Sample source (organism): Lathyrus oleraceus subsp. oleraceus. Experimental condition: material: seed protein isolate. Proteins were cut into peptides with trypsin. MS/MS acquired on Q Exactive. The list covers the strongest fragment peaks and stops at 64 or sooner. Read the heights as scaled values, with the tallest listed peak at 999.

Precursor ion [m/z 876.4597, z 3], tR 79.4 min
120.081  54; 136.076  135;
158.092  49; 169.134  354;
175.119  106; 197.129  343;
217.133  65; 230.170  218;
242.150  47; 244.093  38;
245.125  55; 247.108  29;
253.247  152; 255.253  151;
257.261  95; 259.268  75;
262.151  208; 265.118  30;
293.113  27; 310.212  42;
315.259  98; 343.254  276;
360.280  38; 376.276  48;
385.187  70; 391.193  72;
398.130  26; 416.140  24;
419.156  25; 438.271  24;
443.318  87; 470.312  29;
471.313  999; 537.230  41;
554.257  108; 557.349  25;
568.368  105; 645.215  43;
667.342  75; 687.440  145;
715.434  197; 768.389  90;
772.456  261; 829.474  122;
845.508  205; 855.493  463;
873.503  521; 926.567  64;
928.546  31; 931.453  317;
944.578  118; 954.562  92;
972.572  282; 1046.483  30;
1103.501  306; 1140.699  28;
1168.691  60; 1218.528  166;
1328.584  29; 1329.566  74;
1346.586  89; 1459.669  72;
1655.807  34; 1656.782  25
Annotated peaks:
  120.081 imm F
  136.076 imm Y
  158.092 y1-NH3
  169.134 VP-CO internal
  175.119 y1
  197.129 VP internal
  230.170 cleaved tag
  242.150 IQ internal
  244.093 QD internal
  245.125 y2-NH3
  247.108 YT-H2O internal
  262.151 y2
  265.118 YT internal
  293.113 YE internal
  310.212 PVI internal
  315.259 a1
  343.254 b1
  391.193 y3
  416.140 QDGD internal
  438.271 PVIQ internal
  443.318 a2
  471.313 b2
  537.230 y4-NH3
  554.257 y4
  568.368 b3
  667.342 y5
  687.440 a4
  715.434 b4
  768.389 y6
  772.456 b5
  845.508 a6
  855.493 b6-H2O
  873.503 b6
  931.453 y7
  944.578 a7
  954.562 b7-H2O
  972.572 b7
  1046.483 y8
  1103.501 y9
  1140.699 a9
  1168.691 b9
  1218.528 y10
  1328.584 y11-H2O
  1329.566 y11-NH3
  1346.586 y11
  1459.669 y12
Suggested sequence: [+229.1629]-LQPFGTVPVIQDGDYTLYESR - 99%
Mods: a TMT 6/10/11-plex tag on the N-terminus | Formula: C117[13C]4H184N27[15N]O37 | Calculated monoisotopic mass: 2626.3482 Da | Precursor error: +3.5 ppm | Intensity explained: 87% | Bond coverage: 19 of 20 | Protein: glutathione transferase (KIW84_020470, A0A9D4Y5S3) | Residues: 47-67 | Protein's organism: Pisum sativum | Measured neutral mass: 2626.357 Da